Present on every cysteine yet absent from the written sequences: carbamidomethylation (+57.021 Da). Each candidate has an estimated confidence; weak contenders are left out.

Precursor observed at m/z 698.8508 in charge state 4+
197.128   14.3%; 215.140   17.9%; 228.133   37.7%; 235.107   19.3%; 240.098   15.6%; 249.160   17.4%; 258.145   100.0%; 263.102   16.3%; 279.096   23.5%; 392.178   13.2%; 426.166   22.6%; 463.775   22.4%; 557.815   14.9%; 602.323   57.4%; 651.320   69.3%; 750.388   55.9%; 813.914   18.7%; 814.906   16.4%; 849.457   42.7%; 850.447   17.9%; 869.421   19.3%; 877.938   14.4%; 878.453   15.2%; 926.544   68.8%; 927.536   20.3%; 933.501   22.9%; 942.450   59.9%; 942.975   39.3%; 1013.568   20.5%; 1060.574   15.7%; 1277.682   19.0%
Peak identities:
y5 602.32
y8 926.54
y8++ 463.78
y9 1013.57
y10++ 557.82
y11 1277.68
y14++ 813.91
y15++ 877.94
y16++ 942.45
b3 258.15
y15-NH3++ 869.42
internal PV 197.13
internal DF-CO 235.11
internal DF 263.10
internal YD 279.10
internal YDF 426.17
Proposed peptide: SGLLYDFIEQSDFYTSPVKSPKDR 90%
Modified residues: none | Elemental formula: C127H190N30O41 | Mass error: +1.3 ppm | Explained intensity: 55% | Bond coverage: 9 of 23 | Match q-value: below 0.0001 | Observed mass: 2791.374 Da
Probably mixed in: GAVATLLVQQGTLHVQDPIVVGNTFGR [z=4] - b3 228.13, y6 651.32, y7 750.39, y8 849.46

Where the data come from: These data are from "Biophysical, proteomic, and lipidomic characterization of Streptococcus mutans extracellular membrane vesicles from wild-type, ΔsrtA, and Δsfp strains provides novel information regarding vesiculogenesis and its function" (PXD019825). Sample source (organism): Streptococcus mutans serotype C. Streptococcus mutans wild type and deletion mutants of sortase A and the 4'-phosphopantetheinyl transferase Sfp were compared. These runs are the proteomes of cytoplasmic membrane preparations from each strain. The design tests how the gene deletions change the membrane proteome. Recorded for this sample: material: cytoplasmic membrane; medium: Terleckyj defined medium; genotype: sfp deletion. The peptides come from proteins digested with trypsin. The data come from Q Exactive HF.